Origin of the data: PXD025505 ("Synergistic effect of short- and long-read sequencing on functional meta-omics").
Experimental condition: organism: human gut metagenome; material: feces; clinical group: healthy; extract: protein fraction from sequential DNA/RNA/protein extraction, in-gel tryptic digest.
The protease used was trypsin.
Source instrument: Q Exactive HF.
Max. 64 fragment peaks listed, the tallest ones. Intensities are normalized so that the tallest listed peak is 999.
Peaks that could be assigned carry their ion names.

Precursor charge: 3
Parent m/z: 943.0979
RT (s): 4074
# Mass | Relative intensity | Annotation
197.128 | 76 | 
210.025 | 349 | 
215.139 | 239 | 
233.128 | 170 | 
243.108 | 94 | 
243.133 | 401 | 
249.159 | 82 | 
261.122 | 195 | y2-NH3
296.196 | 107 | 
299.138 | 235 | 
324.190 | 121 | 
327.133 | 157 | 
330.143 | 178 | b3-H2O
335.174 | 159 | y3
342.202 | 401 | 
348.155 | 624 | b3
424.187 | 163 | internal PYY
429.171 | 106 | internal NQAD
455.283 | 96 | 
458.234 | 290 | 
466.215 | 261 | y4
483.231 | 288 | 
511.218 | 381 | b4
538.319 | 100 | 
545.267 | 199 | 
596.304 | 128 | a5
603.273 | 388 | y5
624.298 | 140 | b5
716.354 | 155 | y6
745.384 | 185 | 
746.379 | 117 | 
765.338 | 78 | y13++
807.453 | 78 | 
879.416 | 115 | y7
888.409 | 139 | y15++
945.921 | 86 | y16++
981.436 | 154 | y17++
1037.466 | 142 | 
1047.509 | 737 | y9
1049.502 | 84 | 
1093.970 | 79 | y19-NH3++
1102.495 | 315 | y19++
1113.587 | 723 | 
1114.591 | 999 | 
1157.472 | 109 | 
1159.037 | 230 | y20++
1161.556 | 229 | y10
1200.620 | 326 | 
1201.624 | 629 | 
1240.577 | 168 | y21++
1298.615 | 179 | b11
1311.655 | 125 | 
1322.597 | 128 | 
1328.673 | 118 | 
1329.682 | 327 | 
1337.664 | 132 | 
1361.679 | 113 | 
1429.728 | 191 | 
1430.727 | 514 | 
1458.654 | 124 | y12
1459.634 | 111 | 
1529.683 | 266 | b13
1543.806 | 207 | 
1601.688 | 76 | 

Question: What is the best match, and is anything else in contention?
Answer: SPYYINQADFVAC(+57.02)HNPAYIHMGMK
Confidence in the match: firm

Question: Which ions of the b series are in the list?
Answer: b3, b4, b5, b11 and b13.

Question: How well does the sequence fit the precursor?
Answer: The m/z should be 943.0978 in theory, so the error is +0.1 ppm.

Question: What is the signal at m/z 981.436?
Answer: Peak m/z 981.436 -> y17++: the last 17 residues (ADFVACHNPAYIHMGMK), charge 2+.